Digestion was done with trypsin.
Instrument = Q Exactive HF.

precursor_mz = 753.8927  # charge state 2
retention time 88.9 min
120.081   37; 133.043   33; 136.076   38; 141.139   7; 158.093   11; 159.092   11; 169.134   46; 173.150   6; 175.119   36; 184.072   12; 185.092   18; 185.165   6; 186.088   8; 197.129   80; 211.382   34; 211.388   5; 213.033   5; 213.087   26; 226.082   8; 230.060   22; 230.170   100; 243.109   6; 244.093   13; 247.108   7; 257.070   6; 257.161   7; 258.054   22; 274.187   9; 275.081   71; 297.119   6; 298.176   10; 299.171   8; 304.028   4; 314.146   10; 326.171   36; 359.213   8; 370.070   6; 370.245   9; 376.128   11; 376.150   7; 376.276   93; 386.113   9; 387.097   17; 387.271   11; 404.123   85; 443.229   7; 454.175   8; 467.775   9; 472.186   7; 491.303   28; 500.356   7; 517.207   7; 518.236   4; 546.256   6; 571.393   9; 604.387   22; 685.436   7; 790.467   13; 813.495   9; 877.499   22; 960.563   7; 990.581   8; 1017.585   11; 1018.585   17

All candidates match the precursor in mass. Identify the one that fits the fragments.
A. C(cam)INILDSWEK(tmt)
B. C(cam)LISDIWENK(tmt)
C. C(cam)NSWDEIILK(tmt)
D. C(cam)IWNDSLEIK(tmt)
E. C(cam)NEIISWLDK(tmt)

E, which is C(cam)NEIISWLDK(tmt). Counting the matched b and y ions gives 1 for A, 1 for B, 2 for C, 1 for D and 9 for E.

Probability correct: 0.99
Marked peaks: whole tag (230.17); y(1) (376.28); b(3) (404.12); b(2) (275.08); a(1) (133.04); y(2) (491.30); b(2)-NH3 (258.05); y(5) (877.50); y(3) (604.39); b(3)-NH3 (387.10); y(4) (790.47); a(3) (376.13); imm(W) (159.09); b(3)-H2O (386.11); y(6) (990.58); b(4) (517.21); b(2)-H2O (257.07)